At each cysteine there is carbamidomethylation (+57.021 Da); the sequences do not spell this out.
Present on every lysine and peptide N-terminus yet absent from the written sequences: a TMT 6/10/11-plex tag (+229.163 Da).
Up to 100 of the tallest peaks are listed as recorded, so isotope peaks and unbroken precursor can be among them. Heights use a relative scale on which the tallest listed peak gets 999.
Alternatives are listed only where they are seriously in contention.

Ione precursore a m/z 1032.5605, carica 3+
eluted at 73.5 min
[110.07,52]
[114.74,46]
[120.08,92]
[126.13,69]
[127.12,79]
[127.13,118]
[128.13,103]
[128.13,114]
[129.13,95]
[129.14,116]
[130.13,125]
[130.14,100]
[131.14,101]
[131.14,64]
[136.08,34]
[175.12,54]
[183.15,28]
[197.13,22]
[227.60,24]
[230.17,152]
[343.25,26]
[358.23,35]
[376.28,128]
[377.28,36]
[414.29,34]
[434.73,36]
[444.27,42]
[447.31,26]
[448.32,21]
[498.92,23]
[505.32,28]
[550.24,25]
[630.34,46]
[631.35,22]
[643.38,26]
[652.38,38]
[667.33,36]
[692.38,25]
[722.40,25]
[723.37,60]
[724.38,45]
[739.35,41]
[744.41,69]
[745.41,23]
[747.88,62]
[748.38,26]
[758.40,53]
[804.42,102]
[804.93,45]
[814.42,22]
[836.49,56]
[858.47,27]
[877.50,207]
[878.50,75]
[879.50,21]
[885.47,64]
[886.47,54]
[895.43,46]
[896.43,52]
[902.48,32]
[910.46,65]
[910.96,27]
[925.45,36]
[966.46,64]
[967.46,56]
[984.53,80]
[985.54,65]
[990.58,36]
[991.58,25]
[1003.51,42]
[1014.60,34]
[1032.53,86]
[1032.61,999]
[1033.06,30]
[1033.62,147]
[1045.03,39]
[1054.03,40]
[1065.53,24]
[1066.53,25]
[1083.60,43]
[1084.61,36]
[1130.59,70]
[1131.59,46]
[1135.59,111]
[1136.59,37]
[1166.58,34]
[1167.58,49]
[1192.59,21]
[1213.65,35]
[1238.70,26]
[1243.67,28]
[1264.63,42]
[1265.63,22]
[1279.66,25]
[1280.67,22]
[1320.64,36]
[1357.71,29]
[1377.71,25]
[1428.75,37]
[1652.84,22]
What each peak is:
376.28	y1
505.32	y2
652.38	y3
877.50	y5
990.58	y6
1238.70	y8
744.41	b5
902.48	b7
1130.59	b9
1243.67	b10
1357.71	b12
1428.75	b13
120.08	imm F
230.17	whole tag
126.13	reporter ion
127.12	reporter ion
127.13	reporter ion
128.13	reporter ion
128.13	reporter ion
129.13	reporter ion
129.14	reporter ion
130.13	reporter ion
130.14	reporter ion
131.14	reporter ion
131.14	reporter ion
377.28	y1 iso1
745.41	b5 iso1
878.50	y5 iso1
879.50	y5 iso2
991.58	y6 iso1
1131.59	b9 iso1
Likeliest peptide: GQETVGTLDLGGASTQITFLPQFEK (prob. 99%)
PTMs: only the fixed ones
Molecular formula: C133[13C]8H225N31[15N]2O44
Monoisotopic mass: 3094.6592 Da
Mass error: +0.1 ppm
Backbone bonds with an ion: 12 of 24
Species: Mus musculus
Neutral mass: 3094.660 Da
Order not fixed by the main ion series: G1-V5, G6-T7, L8-D9, S14-I17, T18-F19, P21-Q22

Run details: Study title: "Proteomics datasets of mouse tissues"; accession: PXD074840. The sample was taken from Mus musculus. Sample details: strain: C57BL/6N; sex: male and female mixed in TMT set. The digest was prepared with trypsin. Acquisition: HCD on Orbitrap Exploris 240.